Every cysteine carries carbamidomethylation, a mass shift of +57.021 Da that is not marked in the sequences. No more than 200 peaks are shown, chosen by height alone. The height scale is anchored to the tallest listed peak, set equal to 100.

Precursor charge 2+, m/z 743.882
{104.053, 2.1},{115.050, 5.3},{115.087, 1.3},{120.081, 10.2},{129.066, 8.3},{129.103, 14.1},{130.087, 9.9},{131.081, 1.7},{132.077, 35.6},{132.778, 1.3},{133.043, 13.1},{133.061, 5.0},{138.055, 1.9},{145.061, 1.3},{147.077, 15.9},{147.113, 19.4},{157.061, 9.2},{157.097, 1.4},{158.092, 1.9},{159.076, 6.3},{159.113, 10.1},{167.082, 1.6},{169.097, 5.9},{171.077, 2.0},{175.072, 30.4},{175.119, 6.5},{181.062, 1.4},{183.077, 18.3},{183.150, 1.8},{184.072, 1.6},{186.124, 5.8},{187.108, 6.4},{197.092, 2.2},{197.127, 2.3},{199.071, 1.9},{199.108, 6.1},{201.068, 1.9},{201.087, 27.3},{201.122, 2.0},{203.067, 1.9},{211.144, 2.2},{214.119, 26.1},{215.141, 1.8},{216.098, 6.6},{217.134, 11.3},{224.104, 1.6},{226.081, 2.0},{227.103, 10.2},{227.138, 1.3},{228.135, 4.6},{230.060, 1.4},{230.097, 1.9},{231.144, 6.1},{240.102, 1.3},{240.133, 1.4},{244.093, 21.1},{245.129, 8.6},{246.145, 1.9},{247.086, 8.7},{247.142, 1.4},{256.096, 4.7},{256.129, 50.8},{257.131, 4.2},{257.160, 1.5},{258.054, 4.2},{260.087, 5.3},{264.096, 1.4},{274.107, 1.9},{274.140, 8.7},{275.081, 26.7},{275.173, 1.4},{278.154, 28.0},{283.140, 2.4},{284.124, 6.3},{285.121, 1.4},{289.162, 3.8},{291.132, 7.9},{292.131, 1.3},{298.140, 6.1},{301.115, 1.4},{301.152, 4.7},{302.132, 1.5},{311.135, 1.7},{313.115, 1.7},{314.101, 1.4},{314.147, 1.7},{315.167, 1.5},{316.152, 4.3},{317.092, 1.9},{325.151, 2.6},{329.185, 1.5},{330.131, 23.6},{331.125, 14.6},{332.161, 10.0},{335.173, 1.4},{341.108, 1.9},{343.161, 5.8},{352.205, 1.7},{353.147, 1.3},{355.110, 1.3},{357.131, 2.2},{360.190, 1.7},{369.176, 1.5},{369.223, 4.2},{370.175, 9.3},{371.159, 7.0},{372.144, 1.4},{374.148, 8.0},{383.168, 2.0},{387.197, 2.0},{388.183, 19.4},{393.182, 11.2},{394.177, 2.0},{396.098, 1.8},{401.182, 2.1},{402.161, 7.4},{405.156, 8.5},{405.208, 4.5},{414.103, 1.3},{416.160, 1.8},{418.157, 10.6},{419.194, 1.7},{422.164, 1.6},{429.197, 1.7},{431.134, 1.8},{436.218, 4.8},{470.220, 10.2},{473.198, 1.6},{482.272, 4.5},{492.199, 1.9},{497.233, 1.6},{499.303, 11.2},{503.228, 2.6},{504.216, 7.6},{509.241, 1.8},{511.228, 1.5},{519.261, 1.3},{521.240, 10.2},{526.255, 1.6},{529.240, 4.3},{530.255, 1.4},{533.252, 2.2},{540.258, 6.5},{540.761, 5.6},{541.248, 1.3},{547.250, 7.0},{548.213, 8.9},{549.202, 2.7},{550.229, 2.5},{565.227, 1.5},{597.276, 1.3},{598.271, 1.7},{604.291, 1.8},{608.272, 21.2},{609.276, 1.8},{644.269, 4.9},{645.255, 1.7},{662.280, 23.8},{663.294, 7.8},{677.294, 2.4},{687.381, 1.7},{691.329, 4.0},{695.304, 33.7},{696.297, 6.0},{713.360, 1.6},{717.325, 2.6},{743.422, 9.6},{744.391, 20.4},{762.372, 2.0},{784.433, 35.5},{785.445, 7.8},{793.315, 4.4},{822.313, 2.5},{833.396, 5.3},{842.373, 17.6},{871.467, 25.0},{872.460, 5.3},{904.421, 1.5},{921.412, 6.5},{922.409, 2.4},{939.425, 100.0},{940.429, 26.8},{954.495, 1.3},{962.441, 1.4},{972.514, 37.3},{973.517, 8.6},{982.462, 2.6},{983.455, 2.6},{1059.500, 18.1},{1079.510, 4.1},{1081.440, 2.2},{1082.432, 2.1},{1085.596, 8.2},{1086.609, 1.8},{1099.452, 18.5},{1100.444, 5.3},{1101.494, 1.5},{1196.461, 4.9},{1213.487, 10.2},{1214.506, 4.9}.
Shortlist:
#1 ASDQLTSPSTPLGGR - fairly confident
Theoretical neutral mass: 1485.7423 Da; Share of listed intensity explained: 12%; Cleavages seen: 10 of 14; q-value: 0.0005; Organism: Felis catus; Measured neutral mass: 1485.749 Da
Matched peaks: 131.081 = a2, 158.092 = y1-NH3, 159.076 = b2, 175.119 = y1, 256.096 = b3-H2O, 274.107 = b3, 289.162 = y3, 402.161 = b4, 482.272 = y5-NH3, 497.233 = b5-H2O, 499.303 = y5, 687.381 = y7, 784.433 = y8, 871.467 = y9, 954.495 = y10-H2O, 972.514 = y10, 973.517 = y10 13C, 1085.596 = y11, 1086.609 = y11 13C
Likely interfering peptide: SSVNCPFSSQDMK (2+, m/z 743.82): 147.113 = y1, 175.072 = b2, 274.140 = b3, 278.154 = y2, 388.183 = b4, 393.182 = y3, 521.240 = y4, 548.213 = b5, 608.272 = y5, 695.304 = y6, 842.373 = y7, 939.425 = y8, 1099.452 = y9

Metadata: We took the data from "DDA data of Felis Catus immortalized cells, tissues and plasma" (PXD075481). Biological source: Felis catus. Digest: trypsin. Peptides were fragmented with HCD and the spectra were recorded on Q Exactive HF.